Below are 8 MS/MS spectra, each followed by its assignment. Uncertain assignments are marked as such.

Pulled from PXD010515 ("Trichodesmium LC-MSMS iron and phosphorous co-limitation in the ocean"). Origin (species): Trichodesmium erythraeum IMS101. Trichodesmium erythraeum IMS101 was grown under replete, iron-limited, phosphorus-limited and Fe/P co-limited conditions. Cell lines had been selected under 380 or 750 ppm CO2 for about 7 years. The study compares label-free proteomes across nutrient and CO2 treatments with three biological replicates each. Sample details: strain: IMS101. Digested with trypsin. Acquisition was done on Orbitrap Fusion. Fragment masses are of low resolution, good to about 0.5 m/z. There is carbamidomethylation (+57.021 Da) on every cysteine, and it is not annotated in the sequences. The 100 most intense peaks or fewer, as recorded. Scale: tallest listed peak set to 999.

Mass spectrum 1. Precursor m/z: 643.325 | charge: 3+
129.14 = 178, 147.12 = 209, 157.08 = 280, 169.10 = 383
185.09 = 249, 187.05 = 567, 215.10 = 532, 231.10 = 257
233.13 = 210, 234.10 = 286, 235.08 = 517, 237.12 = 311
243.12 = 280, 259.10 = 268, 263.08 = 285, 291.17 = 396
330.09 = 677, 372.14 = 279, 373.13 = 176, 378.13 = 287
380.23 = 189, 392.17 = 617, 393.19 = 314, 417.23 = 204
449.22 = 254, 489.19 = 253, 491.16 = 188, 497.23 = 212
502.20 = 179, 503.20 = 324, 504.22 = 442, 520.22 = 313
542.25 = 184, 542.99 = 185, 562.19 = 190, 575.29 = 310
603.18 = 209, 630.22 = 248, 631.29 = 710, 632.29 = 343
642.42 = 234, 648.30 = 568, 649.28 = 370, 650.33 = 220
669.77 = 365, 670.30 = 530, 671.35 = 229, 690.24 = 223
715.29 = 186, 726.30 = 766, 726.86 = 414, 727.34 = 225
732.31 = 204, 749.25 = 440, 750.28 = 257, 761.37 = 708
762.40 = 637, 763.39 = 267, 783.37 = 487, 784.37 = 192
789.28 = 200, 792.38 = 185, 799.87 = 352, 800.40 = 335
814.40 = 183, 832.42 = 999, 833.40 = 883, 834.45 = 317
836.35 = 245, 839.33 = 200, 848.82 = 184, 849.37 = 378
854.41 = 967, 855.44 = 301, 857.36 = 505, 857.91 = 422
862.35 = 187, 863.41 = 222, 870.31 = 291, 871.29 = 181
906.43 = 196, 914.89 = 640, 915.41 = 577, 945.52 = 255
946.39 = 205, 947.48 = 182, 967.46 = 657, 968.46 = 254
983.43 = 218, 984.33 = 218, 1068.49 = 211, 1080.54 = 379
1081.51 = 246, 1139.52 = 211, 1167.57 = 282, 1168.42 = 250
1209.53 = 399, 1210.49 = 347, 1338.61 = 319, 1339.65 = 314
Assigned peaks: 147.12 = y1 +K, 234.10 = y2 +S, 291.17 = y3 +G, 392.17 = y4 +T, 520.22 = y5 +Q, 648.30 = y6 +Q, 761.37 = y7 +I, 832.42 = y8 +A, 417.23 = y8++, 945.52 = y9 +L, 1209.53 = y11 +E[Cation:Na]L, 1338.61 = y12 +E, 670.30 = y12++, 726.30 = y13++ +L, 799.87 = y14++ +F, 857.36 = y15++ +D, 914.89 = y16++ +D, 215.10 = b2 +VD, 330.09 = b3 +D, 870.31 = b7, 983.43 = b8 +L, 1167.57 = b10 +LA, 502.20 = y5-H2O, 814.40 = y8-H2O, 575.29 = b10-H2O++, 187.05 = a2, 871.29 = b7 isotope, 1168.42 = b10 isotope, 1210.49 = y11 isotope, 1339.65 = y12 isotope
Ranked matches: {"VDDFLEELLAIQQTGSK with a sodium ion in place of a proton (+21.982 Da); the site is not settled": "90%"}
Precursor neutral mass: 1926.953 Da

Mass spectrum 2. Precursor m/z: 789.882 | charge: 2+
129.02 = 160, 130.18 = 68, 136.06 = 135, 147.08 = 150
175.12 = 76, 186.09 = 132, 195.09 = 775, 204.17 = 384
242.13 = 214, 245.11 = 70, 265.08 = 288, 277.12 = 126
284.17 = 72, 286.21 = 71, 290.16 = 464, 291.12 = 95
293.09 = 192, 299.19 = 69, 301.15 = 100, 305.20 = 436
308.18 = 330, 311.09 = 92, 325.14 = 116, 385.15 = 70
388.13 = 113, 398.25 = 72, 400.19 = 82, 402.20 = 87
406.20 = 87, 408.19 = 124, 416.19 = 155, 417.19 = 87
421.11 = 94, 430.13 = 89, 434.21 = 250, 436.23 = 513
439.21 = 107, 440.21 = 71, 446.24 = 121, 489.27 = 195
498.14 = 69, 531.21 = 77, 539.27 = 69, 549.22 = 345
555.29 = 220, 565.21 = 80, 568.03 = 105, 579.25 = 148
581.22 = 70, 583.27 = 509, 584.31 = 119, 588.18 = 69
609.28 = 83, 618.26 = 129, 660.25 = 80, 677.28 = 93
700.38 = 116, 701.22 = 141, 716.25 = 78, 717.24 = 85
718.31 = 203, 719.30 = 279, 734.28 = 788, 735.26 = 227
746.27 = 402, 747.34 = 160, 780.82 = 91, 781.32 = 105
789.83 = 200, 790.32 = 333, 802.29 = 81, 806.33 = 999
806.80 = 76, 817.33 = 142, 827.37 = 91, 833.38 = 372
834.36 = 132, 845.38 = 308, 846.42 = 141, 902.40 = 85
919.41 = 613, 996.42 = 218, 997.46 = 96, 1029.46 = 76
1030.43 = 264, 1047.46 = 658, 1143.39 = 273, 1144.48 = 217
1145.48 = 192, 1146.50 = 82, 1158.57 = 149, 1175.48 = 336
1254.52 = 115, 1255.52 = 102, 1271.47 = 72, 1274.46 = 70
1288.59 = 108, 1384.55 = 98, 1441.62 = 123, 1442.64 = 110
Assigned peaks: 147.08 = y1 +K, 204.17 = y2 +G, 305.20 = y3 +T, 434.21 = y4 +E, 549.22 = y5 +D, 677.28 = y6 +Q, 734.28 = y7 +G, 833.38 = y8 +V, 996.42 = y9 +Y, 1143.39 = y10 +F, 1271.47 = y11 +Q, 1384.55 = y12 +L, 1441.62 = y13 +G, 195.09 = b2 +HG, 308.18 = b3 +L, 436.23 = b4 +Q, 583.27 = b5 +F, 746.27 = b6 +Y, 845.38 = b7 +V, 902.40 = b8 +G, 1030.43 = b9 +Q, 1274.46 = b11 +DE, 129.02 = y1-H2O, 186.09 = y2-H2O, 416.19 = y4-H2O, 531.21 = y5-H2O, 660.25 = y6-NH3, 716.25 = y7-H2O, 717.24 = y7-NH3, 1254.52 = y11-NH3, 290.16 = b3-H2O, 565.21 = b5-H2O, 827.37 = b7-H2O, 408.19 = a4, 555.29 = a5, 718.31 = a6, 780.82 = parent-H2O++, 136.06 = immonium Y, 584.31 = b5 isotope, 735.26 = y7 isotope, 747.34 = b6 isotope, 834.36 = y8 isotope, 846.42 = b7 isotope, 997.46 = y9 isotope, 1144.48 = y10 isotope, 1255.52 = y11-NH3 isotope, 1442.64 = y13 isotope
Ranked matches: {"HGLQFYVGQDETGK": "99%"}
Bonds covered: 13 of 13; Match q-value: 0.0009; Precursor neutral mass: 1577.749 Da

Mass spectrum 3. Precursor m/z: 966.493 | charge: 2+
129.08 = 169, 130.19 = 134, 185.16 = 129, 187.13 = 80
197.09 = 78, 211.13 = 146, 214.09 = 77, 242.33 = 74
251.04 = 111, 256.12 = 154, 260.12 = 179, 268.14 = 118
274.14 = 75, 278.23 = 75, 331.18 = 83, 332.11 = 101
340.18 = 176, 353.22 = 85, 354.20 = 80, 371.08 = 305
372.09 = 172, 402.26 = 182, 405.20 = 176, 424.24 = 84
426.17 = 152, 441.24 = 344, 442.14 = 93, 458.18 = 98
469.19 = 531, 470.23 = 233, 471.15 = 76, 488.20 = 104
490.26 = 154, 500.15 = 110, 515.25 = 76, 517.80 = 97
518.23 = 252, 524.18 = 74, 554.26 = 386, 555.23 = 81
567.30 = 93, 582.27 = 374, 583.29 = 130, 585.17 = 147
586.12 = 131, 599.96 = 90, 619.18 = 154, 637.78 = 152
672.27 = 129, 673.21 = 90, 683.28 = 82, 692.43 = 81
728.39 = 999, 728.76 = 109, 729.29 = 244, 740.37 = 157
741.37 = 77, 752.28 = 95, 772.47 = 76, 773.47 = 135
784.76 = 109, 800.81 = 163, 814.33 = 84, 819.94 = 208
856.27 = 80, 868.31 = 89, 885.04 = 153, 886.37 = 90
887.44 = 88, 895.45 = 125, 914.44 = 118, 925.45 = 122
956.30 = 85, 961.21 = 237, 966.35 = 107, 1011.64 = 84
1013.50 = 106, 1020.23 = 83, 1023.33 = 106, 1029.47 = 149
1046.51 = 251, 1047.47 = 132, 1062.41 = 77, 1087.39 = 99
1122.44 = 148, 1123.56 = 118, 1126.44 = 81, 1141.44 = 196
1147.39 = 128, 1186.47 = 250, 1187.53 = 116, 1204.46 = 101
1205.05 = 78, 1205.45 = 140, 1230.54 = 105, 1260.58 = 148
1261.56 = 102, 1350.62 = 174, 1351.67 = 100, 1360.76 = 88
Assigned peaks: 260.12 = y2 +IK, 518.23 = y4 +EE, 728.39 = y6 +PI, 914.44 = y8 +SV, 1029.47 = y9 +D, 515.25 = y9++, 1350.62 = y12 +TGY, 185.16 = b2 +AL, 332.11 = b3 +M[Oxidation], 469.19 = b4 +H, 582.27 = b5 +L, 683.28 = b6 +T, 740.37 = b7 +G, 1204.46 = b11, 772.47 = b14++ +PIE, 129.08 = y1-H2O, 1087.39 = b10-H2O, 1186.47 = b11-H2O, 441.24 = a4, 554.26 = a5, 583.29 = b5 isotope, 741.37 = b7 isotope, 1187.53 = b11-H2O isotope, 1351.67 = y12 isotope
Ranked matches: {"ALM[Oxidation]HLTGYDSVPIEEIK": "99%"}
Bonds covered: 12 of 16; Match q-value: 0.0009; Precursor neutral mass: 1930.971 Da

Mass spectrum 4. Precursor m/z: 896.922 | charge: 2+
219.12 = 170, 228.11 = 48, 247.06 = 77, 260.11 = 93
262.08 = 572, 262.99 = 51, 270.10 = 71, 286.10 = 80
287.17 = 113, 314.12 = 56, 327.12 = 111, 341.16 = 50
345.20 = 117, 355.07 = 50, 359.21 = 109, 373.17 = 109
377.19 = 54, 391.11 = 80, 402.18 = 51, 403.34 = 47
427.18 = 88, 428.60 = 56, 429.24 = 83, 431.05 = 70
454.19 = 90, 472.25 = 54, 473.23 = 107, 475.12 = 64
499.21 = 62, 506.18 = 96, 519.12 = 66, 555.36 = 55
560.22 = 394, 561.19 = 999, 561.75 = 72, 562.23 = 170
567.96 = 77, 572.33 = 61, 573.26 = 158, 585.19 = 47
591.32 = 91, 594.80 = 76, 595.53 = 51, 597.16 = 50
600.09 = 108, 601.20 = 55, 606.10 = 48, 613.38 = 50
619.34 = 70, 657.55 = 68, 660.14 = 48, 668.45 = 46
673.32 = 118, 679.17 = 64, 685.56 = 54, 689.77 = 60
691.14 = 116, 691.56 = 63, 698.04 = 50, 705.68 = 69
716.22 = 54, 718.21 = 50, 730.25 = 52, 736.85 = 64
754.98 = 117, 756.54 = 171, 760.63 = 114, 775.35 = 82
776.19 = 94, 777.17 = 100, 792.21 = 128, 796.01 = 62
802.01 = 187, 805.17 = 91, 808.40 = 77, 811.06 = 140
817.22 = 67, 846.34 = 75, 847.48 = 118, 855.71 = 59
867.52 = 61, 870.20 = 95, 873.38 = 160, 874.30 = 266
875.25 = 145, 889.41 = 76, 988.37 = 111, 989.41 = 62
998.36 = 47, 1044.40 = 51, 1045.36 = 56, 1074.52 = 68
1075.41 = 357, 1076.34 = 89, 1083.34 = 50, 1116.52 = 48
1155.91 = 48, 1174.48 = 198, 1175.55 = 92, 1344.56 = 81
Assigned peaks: 262.08 = y2 +SR, 377.19 = y3 +N[Deamidated], 561.19 = y5 +PS, 777.17 = y7 +TD, 874.30 = y8 +P, 988.37 = y9 +N, 1075.41 = y10 +S, 1174.48 = y11 +V, 1344.56 = y13 +GI, 730.25 = y14++ +D, 247.06 = b2 +FV, 506.18 = b5 +SDG, 619.34 = b6 +I, 359.21 = y3-H2O, 431.05 = b4-H2O, 998.36 = b10-H2O, 219.12 = a2, 591.32 = a6, 875.25 = y8 isotope, 989.41 = y9 isotope, 1076.34 = y10 isotope, 1175.55 = y11 isotope
Ranked matches: {"FVSDGIVSNPTDPSN[Deamidated]SR": "90%", "FVSDGIVSN[Deamidated]PTDPSNSR": "5%"}
Too few site-determining ions to place the modification firmly.
Bonds covered: 12 of 16; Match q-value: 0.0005; Precursor neutral mass: 1791.829 Da

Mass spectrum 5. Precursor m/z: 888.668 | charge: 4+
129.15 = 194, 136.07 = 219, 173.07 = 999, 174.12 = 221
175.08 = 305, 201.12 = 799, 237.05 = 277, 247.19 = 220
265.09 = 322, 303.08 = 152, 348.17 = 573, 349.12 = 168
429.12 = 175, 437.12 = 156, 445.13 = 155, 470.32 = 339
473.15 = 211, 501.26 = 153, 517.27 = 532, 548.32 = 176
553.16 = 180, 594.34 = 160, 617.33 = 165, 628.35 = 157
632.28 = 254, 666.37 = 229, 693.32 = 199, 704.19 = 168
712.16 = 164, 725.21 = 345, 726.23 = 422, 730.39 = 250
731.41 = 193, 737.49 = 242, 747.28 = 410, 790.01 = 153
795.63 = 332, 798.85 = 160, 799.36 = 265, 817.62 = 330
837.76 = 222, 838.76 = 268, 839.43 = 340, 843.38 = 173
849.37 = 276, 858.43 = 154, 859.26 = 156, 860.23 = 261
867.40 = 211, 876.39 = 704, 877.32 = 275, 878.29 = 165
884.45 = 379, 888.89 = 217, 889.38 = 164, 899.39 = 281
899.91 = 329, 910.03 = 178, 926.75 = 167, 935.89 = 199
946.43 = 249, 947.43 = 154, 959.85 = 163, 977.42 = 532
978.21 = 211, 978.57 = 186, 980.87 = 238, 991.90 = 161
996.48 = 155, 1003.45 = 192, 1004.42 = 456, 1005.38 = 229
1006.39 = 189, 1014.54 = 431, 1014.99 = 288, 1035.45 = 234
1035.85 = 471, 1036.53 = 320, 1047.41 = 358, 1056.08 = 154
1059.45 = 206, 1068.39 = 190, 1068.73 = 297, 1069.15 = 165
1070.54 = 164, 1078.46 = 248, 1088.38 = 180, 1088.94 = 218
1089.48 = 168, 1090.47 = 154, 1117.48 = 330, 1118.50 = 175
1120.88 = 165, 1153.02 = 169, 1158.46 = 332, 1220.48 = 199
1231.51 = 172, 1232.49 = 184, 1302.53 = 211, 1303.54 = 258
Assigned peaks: 175.08 = y1 +R, 517.27 = y4 +VQD, 632.28 = y5 +D, 747.28 = y6 +D, 876.39 = y7 +E, 1004.42 = y8 +K, 1117.48 = y9 +L, 1231.51 = y10 +N, 1302.53 = y11 +A, 798.85 = y13++ +FM[Oxidation], 899.39 = y15++ +SN, 991.90 = y17++ +LA, 1056.08 = y18++ +E, 201.12 = b2 +SL, 348.17 = b3 +F, 548.32 = b5 +VT, 693.32 = b6-H2O, 173.07 = a2, 136.07 = immonium Y, 877.32 = y7 isotope, 1005.38 = y8 isotope, 1118.50 = y9 isotope
Ranked matches: {"SLFVTYLDDEKEELASNFM[Oxidation]ANLKEDDVQDR at M+1": "45%", "SLFVTYLDDEKEELASN[Deamidated]FM[Oxidation]ANLKEDDVQDR": "25%", "SLFVTYLDDEKEELASNFM[Oxidation]AN[Deamidated]LKEDDVQDR": "10%", "none of these": "20%"}
Precursor neutral mass: 3550.643 Da (M+1 peak)

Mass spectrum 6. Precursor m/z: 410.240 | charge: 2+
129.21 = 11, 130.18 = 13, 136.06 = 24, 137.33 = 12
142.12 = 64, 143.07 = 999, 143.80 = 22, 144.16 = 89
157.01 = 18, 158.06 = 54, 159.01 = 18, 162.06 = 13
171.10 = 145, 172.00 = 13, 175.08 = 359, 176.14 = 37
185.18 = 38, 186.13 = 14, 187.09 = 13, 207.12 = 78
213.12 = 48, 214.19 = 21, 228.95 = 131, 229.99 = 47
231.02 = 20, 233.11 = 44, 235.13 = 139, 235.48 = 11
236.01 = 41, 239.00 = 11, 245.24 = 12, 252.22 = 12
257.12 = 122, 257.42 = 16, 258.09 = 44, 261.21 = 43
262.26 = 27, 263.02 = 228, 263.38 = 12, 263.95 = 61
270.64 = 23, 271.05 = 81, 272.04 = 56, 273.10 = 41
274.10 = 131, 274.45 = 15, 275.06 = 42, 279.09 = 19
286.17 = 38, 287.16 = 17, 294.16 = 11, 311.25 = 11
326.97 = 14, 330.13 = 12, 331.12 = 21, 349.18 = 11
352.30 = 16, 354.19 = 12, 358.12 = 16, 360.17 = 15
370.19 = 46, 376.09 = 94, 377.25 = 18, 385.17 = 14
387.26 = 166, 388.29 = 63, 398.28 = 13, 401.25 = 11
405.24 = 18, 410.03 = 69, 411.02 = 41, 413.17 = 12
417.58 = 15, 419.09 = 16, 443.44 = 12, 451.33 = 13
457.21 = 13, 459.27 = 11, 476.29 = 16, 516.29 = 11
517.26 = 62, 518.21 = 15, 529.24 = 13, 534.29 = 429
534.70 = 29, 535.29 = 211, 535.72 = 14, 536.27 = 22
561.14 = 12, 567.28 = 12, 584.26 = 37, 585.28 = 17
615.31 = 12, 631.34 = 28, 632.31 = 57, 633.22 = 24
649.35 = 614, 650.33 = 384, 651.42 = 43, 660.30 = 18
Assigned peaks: 175.08 = y1 +R, 274.10 = y2 +V, 387.26 = y3 +L, 534.29 = y4 +F, 649.35 = y5 +D, 171.10 = b2 +GI, 286.17 = b3 +D, 158.06 = y1-NH3, 257.12 = y2-NH3, 370.19 = y3-NH3, 517.26 = y4-NH3, 631.34 = y5-H2O, 632.31 = y5-NH3, 143.07 = a2, 388.29 = y3 isotope, 518.21 = y4-NH3 isotope, 633.22 = y5-NH3 isotope
Ranked matches: {"GIDFLVR": "98%"}
Bonds covered: 5 of 6; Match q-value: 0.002; Precursor neutral mass: 818.465 Da

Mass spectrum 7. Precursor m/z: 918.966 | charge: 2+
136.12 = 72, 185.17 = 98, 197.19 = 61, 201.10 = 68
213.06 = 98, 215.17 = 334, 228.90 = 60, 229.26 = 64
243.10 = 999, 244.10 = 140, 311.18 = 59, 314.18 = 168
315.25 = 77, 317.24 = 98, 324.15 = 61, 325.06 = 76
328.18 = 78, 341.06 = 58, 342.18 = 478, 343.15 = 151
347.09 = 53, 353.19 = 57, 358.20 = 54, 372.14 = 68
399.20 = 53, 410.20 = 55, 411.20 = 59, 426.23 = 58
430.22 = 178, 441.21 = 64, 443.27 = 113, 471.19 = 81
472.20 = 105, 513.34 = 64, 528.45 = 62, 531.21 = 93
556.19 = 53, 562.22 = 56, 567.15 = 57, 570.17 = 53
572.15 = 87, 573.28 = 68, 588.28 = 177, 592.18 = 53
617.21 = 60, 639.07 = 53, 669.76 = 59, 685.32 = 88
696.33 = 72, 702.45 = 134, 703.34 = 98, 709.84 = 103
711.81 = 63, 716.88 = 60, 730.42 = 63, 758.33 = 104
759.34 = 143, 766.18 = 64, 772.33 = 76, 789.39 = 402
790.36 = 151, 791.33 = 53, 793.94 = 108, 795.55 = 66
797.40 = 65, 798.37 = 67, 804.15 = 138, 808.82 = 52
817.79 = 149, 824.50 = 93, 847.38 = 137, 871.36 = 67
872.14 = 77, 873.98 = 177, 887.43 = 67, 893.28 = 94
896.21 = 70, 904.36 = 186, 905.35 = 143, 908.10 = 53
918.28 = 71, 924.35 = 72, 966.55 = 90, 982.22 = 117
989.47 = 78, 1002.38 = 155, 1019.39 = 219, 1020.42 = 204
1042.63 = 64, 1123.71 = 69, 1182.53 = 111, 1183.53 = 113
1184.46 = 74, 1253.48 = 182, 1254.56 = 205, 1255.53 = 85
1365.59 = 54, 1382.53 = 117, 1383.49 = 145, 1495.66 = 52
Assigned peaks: 317.24 = y3 +GIK, 430.22 = y4 +L, 531.21 = y5 +T, 588.28 = y6 +G, 703.34 = y7 +N[Deamidated], 904.36 = y9 +NS, 1019.39 = y10 +D, 1182.53 = y11 +Y, 1253.48 = y12 +A, 1382.53 = y13 +E, 1495.66 = y14 +I, 243.10 = b2 +IE, 342.18 = b3 +V, 513.34 = y5-H2O, 685.32 = y7-H2O, 772.33 = y8-H2O, 887.43 = y9-NH3, 1002.38 = y10-NH3, 1365.59 = y13-NH3, 324.15 = b3-H2O, 215.17 = a2, 314.18 = a3, 556.19 = a5, 790.36 = y8 or a7, 136.12 = immonium Y
Ranked matches: {"IEVIEAYDNSN[Deamidated]GTLGIK": "80%", "IEVIEAYDN[Deamidated]SNGTLGIK": "15%"}
Too few site-determining ions to place the modification firmly.
Precursor neutral mass: 1835.917 Da

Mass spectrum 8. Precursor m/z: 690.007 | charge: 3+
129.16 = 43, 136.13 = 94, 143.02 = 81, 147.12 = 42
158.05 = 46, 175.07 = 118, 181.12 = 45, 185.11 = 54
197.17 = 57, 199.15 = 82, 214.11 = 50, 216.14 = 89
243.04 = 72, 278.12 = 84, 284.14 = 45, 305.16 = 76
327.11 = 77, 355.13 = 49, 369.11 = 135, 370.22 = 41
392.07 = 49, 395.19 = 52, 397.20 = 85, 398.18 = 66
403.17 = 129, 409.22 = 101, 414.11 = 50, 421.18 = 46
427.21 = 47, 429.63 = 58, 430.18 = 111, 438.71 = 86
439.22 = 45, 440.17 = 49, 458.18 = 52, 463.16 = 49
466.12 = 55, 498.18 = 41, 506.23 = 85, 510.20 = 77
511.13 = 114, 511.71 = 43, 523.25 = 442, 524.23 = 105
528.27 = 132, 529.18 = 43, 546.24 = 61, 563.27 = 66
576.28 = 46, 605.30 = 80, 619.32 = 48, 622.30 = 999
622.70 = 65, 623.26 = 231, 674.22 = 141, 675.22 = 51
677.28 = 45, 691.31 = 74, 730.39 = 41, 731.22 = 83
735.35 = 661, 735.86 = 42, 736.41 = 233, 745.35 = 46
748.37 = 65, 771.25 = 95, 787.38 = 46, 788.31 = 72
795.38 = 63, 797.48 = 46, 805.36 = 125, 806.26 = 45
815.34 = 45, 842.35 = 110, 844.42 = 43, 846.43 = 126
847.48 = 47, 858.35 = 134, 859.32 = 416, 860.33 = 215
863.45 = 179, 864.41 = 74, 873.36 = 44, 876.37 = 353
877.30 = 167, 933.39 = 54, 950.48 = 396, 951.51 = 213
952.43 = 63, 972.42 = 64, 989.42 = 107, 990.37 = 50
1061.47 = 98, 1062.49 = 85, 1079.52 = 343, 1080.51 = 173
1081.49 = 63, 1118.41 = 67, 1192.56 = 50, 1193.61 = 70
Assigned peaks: 175.07 = y1 +R, 409.22 = y3 +SF, 523.25 = y4 +N, 622.30 = y5 +V, 735.35 = y6 +I, 863.45 = y7 +Q, 950.48 = y8 +S, 1079.52 = y9 +E, 1192.56 = y10 +L, 771.25 = y13++ +YNA, 414.11 = b4, 528.27 = b5 +N, 805.36 = b7 +YN, 403.17 = b7++, 876.37 = b8 +A, 438.71 = b8++, 989.42 = b9 +L, 1118.41 = b10 +E, 158.05 = y1-NH3, 305.16 = y2-NH3, 506.23 = y4-NH3, 605.30 = y5-NH3, 846.43 = y7-NH3, 1061.47 = y9-H2O, 397.20 = b4-NH3, 510.20 = b5-H2O, 511.13 = b5-NH3, 674.22 = b6-NH3, 787.38 = b7-H2O, 788.31 = b7-NH3, 858.35 = b8-H2O, 859.32 = b8-NH3, 216.14 = a2, 136.13 = immonium Y, 524.23 = y4 isotope, 529.18 = b5 isotope, 675.22 = b6-NH3 isotope, 806.26 = b7 isotope, 847.48 = y7-NH3 isotope, 860.33 = b8-NH3 isotope, 864.41 = y7 isotope, 877.30 = b8 isotope, 951.51 = y8 isotope, 990.37 = b9 isotope, 1080.51 = y9 isotope
Ranked matches: {"QN[Deamidated]GINYNALESQIVNSFR": "95%"}
Bonds covered: 12 of 17; Precursor neutral mass: 2066.999 Da